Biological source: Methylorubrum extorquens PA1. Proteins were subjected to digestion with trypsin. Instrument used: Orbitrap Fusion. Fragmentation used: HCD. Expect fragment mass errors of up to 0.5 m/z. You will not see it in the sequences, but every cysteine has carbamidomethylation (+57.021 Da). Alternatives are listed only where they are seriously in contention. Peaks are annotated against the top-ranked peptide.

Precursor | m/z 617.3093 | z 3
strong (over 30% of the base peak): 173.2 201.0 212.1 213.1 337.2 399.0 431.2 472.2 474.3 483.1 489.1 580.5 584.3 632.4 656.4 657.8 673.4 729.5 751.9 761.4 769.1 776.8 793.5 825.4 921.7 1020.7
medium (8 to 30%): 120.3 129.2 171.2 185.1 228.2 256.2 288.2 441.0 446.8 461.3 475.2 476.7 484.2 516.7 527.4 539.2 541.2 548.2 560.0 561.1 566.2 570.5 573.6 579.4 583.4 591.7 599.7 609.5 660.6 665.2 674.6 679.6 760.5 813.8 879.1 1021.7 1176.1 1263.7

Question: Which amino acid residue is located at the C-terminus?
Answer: Arginine (R).

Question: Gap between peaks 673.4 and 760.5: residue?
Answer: Observed difference: 87.1. Matching residue: serine (S). Residue mass: 87.0.

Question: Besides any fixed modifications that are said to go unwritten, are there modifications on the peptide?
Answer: None.

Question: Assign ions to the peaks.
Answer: 461.3: y5; 673.4: y7 +PD; 760.5: y8 +S; 1020.7: y10 +LF; 1263.7: y12 +DK; 632.4: y12++; 769.1: y14++ +CI; 825.4: y15++ +I; 201.0: b2 +AE; 474.3: b4 +IC; 472.2: b8++; 580.5: b10-H2O++; 173.2: a2; 120.3: Imm-F; 674.6: y7 isotope; 1021.7: y10 isotope

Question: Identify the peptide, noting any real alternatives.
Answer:
  AEICIDKLFSPDGATGR, 99%

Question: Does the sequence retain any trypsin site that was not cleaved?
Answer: 1, namely after K7.